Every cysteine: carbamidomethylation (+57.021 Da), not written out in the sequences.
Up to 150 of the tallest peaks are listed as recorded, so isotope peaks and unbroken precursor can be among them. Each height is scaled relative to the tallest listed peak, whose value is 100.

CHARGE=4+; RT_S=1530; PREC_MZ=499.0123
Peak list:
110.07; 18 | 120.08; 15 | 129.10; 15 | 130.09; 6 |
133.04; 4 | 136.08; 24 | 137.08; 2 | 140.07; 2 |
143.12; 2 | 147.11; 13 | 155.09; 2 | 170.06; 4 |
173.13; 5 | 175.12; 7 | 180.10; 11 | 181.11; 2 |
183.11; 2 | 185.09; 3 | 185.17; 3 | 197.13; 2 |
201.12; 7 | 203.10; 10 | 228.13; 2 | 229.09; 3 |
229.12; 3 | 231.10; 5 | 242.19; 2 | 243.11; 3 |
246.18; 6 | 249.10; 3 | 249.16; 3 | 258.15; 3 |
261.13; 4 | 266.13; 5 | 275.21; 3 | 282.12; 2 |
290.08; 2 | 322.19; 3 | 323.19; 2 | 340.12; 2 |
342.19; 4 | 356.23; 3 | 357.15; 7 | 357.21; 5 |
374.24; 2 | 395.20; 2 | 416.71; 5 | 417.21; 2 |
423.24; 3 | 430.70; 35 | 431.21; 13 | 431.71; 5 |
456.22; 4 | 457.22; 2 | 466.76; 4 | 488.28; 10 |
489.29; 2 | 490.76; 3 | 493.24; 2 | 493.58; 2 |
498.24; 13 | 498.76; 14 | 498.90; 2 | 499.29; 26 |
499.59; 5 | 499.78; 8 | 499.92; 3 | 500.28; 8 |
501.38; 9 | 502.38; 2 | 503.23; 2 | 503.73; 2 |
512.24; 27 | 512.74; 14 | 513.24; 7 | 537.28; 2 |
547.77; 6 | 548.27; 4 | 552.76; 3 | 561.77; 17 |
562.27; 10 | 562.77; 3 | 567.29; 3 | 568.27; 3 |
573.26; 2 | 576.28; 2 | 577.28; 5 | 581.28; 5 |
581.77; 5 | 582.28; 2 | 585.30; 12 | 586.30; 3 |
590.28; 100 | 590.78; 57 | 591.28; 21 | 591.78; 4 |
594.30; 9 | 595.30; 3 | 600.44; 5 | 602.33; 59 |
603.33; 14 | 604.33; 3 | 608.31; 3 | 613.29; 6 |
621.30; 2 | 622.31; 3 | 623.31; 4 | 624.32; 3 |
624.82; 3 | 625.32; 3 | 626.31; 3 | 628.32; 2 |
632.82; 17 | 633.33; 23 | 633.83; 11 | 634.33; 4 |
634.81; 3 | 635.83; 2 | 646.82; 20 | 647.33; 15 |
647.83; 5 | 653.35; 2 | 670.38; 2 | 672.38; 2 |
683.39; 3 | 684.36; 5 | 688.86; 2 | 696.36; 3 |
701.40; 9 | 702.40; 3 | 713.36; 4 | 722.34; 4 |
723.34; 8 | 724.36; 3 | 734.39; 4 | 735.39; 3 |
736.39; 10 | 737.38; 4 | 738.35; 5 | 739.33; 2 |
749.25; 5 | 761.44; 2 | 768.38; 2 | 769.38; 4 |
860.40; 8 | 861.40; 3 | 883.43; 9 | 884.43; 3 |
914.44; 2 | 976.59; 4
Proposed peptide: HQTQIDHYVGLVNNQVK
Confidence in the match: firm, 99%
Chemical formula: C87H137N27O27 | Monoisotopic mass: 1992.0177 Da | Precursor error: +1.2 ppm | Share of listed intensity explained: 59% | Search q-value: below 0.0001 | Measured neutral mass: 1992.020 Da
Ions assigned: 147.11 -> y1 | 246.18 -> y2 | 374.24 -> y3 | 488.28 -> y4 | 602.33 -> y5 | 701.40 -> y6 | 266.13 -> b2 | 723.34 -> b6 | 860.40 -> b7 | 430.70 -> b7²⁺ | 512.24 -> b8²⁺ | 561.77 -> b9²⁺ | 590.28 -> b10²⁺ | 646.82 -> b11²⁺ | 696.36 -> b12²⁺ | 129.10 -> y1-H2O | 130.09 -> y1-NH3 | 356.23 -> y3-H2O | 357.21 -> y3-NH3 | 585.30 -> y5-NH3 | 684.36 -> y6-NH3 | 249.10 -> b2-NH3 | 503.23 -> b8-H2O²⁺ | 552.76 -> b9-H2O²⁺ | 581.28 -> b10-H2O²⁺ | 581.77 -> b10-NH3²⁺ | 201.12 -> internal-ID-CO | 228.13 -> internal-QV | 229.09 -> internal-NN | 229.12 -> internal-ID | 243.11 -> internal-NQ | 357.15 -> internal-NNQ | 456.22 -> internal-VNNQ | 457.22 -> internal-HYVG | 110.07 -> H immonium | 136.08 -> Y immonium | 137.08 -> Y immonium isotope | 431.21 -> b7²⁺ isotope | 431.71 -> b7²⁺ 2nd isotope | 489.29 -> y4 isotope | 503.73 -> b8-H2O²⁺ isotope | 512.74 -> b8²⁺ isotope | 513.24 -> b8²⁺ 2nd isotope | 562.27 -> b9²⁺ isotope | 562.77 -> b9²⁺ 2nd isotope | 582.28 -> b10-NH3²⁺ isotope | 586.30 -> y5-NH3 isotope | 590.78 -> b10²⁺ isotope | 591.28 -> b10²⁺ 2nd isotope | 591.78 -> b10²⁺ 3rd isotope | 603.33 -> y5 isotope | 647.33 -> b11²⁺ isotope | 647.83 -> b11²⁺ 2nd isotope | 702.40 -> y6 isotope

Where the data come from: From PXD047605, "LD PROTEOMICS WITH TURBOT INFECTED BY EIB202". Sample from Scophthalmus maximus. Turbot were injected intraperitoneally with PBS, live Edwardsiella piscicida EIB202, or inactivated EIB202 to test how immune stimulation changes the liver lipid droplet proteome. Liver lipid droplets were isolated 48 hours after injection and analysed by label-free quantitative proteomics. Recorded for this sample: material: liver lipid droplets; time: 48 hours post-injection; treatment: PBS injection (control). The proteins had been digested by trypsin. Spectra from Q Exactive HF, fragmentation method HCD.